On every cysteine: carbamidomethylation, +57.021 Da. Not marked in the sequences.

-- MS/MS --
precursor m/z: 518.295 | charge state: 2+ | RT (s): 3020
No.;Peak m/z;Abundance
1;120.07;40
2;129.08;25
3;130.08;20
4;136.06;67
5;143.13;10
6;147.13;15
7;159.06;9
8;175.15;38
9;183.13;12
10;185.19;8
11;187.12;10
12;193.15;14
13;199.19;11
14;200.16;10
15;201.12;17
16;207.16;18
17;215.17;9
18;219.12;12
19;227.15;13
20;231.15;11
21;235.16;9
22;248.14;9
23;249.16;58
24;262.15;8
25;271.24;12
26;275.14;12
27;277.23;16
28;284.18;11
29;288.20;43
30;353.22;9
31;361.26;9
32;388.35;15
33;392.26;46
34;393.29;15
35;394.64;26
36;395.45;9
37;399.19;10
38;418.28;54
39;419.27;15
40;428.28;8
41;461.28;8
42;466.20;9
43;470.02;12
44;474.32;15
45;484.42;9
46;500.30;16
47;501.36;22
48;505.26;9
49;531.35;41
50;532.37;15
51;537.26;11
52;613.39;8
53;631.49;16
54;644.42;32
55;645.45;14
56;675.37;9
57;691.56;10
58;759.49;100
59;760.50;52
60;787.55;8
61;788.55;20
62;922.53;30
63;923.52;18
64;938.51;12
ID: LYDLLGVSR 0.99
Elemental formula: C47H78N12O14
Share of listed intensity explained: 51%
Measured neutral mass: 1034.575 Da
Identified fragments:
136.06  imm(Y)
175.15  y1
249.16  a2
262.15  y2
277.23  b2
361.26  y3
392.26  b3
393.29  b3 M+1
418.28  y4
419.27  y4 M+1
505.26  b4
531.35  y5
532.37  y5 M+1
644.42  y6
645.45  y6 M+1
675.37  b6
759.49  y7
760.50  y7 M+1
922.53  y8
923.52  y8 M+1

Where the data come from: The sample material stems from Exaiptasia diaphana. The study asks how the identity of the dinoflagellate symbiont (native Breviolum minutum versus non-native Symbiodinium microadriaticum or Durusdinium trenchii) shapes the host proteome and metabolome response of the anemone Aiptasia to heat stress. Inoculated anemones were kept at control temperature or ramped to 32 °C, with 5 replicate jars per symbiont and temperature, and the host fraction was analysed. The sample: material: host tissue fraction (symbionts removed). Enzymatic digestion was performed using trypsin. MS/MS on Orbitrap Fusion Lumos, fragmentation by HCD. Fragment tolerance: 0.5 m/z.